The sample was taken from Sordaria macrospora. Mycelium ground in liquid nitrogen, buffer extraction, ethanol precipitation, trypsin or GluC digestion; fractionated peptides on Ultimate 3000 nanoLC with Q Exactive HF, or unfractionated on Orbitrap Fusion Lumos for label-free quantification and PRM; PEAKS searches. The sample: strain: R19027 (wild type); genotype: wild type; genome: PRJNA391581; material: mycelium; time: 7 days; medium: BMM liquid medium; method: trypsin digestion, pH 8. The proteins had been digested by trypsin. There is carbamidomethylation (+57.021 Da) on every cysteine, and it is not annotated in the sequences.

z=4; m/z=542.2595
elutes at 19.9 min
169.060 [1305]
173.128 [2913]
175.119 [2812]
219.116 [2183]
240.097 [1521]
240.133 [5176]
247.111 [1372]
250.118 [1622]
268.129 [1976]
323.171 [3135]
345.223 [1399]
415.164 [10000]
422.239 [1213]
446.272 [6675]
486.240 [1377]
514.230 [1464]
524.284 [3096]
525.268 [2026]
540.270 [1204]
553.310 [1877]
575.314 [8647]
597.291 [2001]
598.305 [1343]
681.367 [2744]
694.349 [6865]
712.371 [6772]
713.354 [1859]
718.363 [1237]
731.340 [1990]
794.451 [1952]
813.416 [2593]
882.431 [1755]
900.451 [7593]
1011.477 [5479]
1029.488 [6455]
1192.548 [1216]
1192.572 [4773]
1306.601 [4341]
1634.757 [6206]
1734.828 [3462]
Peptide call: EGVM(ox)VAEKNYESTHETGIR, probability 0.99
Modifications: oxidation on M4
Molecular formula: C90H144N26O34S
Calculated monoisotopic mass: 2165.0059 Da
Explained intensity: 60%
Annotated peaks:
415.164,b4-H2O
575.314,y5
900.451,y8
712.371,y6
446.272,y4
1029.488,y9
1634.757,y14
1011.477,y9-H2O
1306.601,y11
175.119,y1
813.416,y7
219.116,VM(ox)-CO internal
268.129,b3-H2O
882.431,y8-H2O
514.230,b5-H2O
345.223,y3
247.111,VM(ox) internal
169.060,b2-H2O
1192.548,y10